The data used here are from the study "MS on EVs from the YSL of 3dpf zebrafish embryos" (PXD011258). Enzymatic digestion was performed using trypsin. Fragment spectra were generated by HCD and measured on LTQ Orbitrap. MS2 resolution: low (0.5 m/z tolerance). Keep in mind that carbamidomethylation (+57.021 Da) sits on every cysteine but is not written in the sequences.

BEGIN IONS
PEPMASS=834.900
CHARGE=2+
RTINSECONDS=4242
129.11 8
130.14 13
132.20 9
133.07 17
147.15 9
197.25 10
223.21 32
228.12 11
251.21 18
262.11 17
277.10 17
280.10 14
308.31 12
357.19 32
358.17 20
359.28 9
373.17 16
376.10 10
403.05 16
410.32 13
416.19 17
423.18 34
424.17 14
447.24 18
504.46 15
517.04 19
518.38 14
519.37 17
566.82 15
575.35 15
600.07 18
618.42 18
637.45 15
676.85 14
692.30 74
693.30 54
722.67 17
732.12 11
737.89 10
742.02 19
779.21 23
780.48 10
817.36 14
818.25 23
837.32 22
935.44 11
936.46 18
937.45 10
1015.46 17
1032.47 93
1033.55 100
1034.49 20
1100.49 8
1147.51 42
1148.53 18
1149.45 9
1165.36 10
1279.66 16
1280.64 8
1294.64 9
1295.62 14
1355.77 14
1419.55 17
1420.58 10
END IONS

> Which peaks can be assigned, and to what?
1032.47 [y10+] | 692.30 [y6+] | 1147.51 [y11+] | 357.19 [b3-H2O+] | 779.21 [y7+] | 517.04 [y10++] | 1148.53 [y11+ isotope] | 1015.46 [y10-NH3+] | 637.45 [b5+] | 935.44 [y9+] | 147.15 [y1+] | 1294.64 [y12+] | 129.11 [y1-H2O+]

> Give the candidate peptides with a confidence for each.
  LTCFDPVGSPPSTYK (confidence 99%)

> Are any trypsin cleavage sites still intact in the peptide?
There are none.